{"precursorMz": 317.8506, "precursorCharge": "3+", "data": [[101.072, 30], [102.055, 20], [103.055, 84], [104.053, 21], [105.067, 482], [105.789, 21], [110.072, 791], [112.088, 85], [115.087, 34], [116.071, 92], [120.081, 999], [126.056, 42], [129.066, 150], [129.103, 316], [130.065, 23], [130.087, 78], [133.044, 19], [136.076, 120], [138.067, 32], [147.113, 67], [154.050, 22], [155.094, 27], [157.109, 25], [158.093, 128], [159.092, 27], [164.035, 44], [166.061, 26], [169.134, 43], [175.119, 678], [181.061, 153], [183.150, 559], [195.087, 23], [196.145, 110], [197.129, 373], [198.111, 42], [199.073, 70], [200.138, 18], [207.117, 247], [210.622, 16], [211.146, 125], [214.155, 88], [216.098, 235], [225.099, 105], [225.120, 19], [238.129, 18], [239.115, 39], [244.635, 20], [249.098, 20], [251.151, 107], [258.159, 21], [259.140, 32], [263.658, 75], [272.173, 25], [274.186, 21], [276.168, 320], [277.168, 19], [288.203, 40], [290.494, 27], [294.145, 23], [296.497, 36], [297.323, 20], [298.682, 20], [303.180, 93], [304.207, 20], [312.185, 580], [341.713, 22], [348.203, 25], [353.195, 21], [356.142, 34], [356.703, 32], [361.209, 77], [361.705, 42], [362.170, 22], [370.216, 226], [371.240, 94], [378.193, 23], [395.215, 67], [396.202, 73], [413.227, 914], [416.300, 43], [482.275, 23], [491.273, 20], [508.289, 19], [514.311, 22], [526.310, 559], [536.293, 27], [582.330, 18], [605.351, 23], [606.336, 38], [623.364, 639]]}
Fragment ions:
175.119  y1
276.168  y2
413.227  y3
207.117  y3^2+
526.310  y4
263.658  y4^2+
623.364  y5
312.185  y5^2+
216.098  b2
157.109  y1-18
158.093  y1-17
258.159  y2-18
259.140  y2-17
395.215  y3-18
396.202  y3-17
198.111  y3-18^2+
605.351  y5-18
606.336  y5-17
303.180  y5-18^2+
199.073  b2-17
183.150  internal IP-28
211.146  internal IP
239.115  internal HT
251.151  internal LH
348.203  internal PLH
101.072  Imm-Q
110.072  Imm-H
112.088  Imm-R-17
Ranked matches:
* SQIPLHTR	99%
Formula: C41H70N14O12
Monoisotopic mass: 950.5298 Da
Precursor error: +0.2 ppm
Intensity explained: 58%
Cleavages seen: 6 of 7
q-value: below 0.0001
Protein: Glutamate 5-kinase (pro-4, Q7RYM2)
Precursor neutral mass: 950.530 Da
Order not fixed by the main ion series: S1-Q2

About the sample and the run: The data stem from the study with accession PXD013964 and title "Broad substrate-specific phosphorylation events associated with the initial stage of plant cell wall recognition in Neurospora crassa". Sample species: Neurospora crassa. Conditions of this sample: strain: FGSC 2489; genotype: wild type; medium: Vogel's salts, pre-grown on 2% sucrose; treatment: cellobiose; dose: 0.5%; time: 2 minute. Digestion: trypsin. Spectrometer: Q Exactive.